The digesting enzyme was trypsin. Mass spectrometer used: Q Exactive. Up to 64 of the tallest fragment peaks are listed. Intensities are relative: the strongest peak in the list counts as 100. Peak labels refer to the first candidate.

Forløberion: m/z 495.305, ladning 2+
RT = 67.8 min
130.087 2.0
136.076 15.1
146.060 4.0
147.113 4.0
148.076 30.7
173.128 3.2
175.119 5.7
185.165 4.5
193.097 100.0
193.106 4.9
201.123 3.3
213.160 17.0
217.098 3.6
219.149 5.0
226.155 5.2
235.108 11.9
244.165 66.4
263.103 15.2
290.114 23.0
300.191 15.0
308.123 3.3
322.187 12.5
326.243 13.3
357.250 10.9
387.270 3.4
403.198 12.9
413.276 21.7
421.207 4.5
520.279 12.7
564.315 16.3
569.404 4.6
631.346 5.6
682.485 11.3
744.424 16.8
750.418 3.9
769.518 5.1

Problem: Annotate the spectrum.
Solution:
| m/z | ion |
|---|---|
| 147.11 | y1 |
| 244.17 | y2 |
| 357.25 | y3 |
| 569.40 | y5 |
| 682.49 | y6 |
| 769.52 | y7 |
| 308.12 | b2 |
| 421.21 | b3 |
| 520.28 | b4 |
| 130.09 | y1-NH3 |
| 226.16 | y2-H2O |
| 290.11 | b2-H2O |
| 403.20 | b3-H2O |
| 193.10 | a1 |
| 173.13 | int(SL-CO) |
| 185.17 | int(LV-CO) |
| 201.12 | int(SL) |
| 213.16 | int(LV) |
| 300.19 | int(SLV) |
| 326.24 | int(LVI) |
| 413.28 | int(SLVI) |
| 136.08 | imm Y |

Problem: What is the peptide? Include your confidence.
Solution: (+57.02)-YSLVIIPK [0.90]

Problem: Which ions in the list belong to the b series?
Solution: b2, b3 and b4.

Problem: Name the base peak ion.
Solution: m/z 193.097 is identified as a1, representing the first residue (Y), charge 1+, minus CO.

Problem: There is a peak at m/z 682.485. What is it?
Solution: At m/z 682.485: y6, corresponding to the last 6 residues (LVIIPK), charge 1+.